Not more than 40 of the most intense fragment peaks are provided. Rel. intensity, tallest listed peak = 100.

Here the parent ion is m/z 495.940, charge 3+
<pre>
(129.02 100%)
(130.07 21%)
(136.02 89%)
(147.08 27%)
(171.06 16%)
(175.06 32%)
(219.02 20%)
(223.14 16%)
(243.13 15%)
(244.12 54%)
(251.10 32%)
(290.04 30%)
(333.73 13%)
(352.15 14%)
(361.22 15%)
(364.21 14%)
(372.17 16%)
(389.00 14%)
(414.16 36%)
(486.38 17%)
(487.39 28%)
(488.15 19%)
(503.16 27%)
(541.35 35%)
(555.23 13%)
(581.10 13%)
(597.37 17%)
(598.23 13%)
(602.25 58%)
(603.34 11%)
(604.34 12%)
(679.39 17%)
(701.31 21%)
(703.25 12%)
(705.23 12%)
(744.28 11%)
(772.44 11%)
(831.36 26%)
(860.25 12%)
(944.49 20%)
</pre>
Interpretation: GAYIHLSGSDLKPK
Confidence in the match: 99%
Alternative assignments: none in contention
Formula: C67H108N18O20
Matched intensity: 42%
Precursor neutral mass: 1484.798 Da
Order taken from the database: G1-A2, Y3-I4, G8-L11
Ion assignments:
b2 129.02
imm Y 136.02
y2 244.12
y10^2 541.35
y1 147.08
y8 831.36
y9 944.49
y12^2 679.39
y3 372.17
y10^3 361.22
y7 744.28

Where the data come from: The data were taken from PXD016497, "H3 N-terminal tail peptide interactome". Organism of origin: Xenopus laevis. The sample: material: egg extract; extract: biotinylated H3.3 N-terminal tail peptide pull-down, streptavidin beads. Protein cleavage by trypsin. Instrument: Orbitrap Fusion (fragmentation by HCD). Fragments were measured at unit resolution, so match them within 0.5 m/z.